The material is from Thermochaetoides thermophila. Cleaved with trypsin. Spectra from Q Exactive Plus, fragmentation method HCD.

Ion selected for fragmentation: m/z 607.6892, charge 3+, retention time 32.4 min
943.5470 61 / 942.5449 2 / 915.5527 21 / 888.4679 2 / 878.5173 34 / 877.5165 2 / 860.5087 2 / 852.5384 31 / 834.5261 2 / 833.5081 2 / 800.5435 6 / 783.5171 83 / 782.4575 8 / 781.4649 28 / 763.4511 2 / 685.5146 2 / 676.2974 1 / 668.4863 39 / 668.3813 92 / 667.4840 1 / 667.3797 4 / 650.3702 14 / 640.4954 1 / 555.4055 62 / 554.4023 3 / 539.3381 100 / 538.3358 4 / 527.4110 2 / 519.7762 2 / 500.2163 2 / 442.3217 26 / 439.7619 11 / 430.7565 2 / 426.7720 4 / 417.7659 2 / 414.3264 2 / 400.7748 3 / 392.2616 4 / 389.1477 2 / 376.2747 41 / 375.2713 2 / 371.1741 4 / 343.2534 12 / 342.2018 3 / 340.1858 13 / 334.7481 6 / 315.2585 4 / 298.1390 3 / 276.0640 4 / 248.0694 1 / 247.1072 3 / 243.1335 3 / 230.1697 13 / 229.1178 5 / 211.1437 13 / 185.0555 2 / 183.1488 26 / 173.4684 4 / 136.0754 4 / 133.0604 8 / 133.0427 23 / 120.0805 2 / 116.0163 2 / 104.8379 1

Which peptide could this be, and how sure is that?
[TMT6plex]-IVLLDC[Carbamidomethyl]PLEYK[TMT6plex] (prob. 99%)

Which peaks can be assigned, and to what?
539.3381 [y2] | 668.3813 [y3] | 783.5171 [b5] | 555.4055 [b3] | 943.5470 [b6] | 376.2747 [y1] | 668.4863 [b4] | 878.5173 [y5] | 781.4649 [y4] | 183.1488 [int PL-CO] | 442.3217 [b2] | 133.0427 [imm C(cam)] | 915.5527 [a6] | 650.3702 [y3-H2O] | 211.1437 [int PL] | 230.1697 [intact tag] | 340.1858 [int PLE] | 343.2534 [b1] | 439.7619 [y5++] | 229.1178 [int LD] | 276.0640 [int DC[Carbamidomethyl]] | 136.0754 [imm Y] | 315.2585 [a1] | 371.1741 [int C[Carbamidomethyl]PL] | 342.2018 [int LLD] | 243.1335 [int LE] | 527.4110 [a3] | 430.7565 [y5-H2O++] | 389.1477 [int LDC[Carbamidomethyl]] | 763.4511 [y4-H2O] | 414.3264 [a2] | 860.5087 [y5-H2O] | 519.7762 [y6++] | 500.2163 [int C[Carbamidomethyl]PLE] | 248.0694 [int DC[Carbamidomethyl]-CO] | 640.4954 [a4]

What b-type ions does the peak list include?
b1, b2, b3, b4, b5 and b6.

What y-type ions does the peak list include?
y1, y2, y3, y4, y5 and y6.

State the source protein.
T-complex protein 1 subunit gamma (CTHT_0002430, G0RZC0, Chaetomium thermophilum), residues 260 to 270.

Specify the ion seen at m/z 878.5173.
The signal at m/z 878.5173 is annotated y5: the last 5 residues (PLEYK), charge 1+.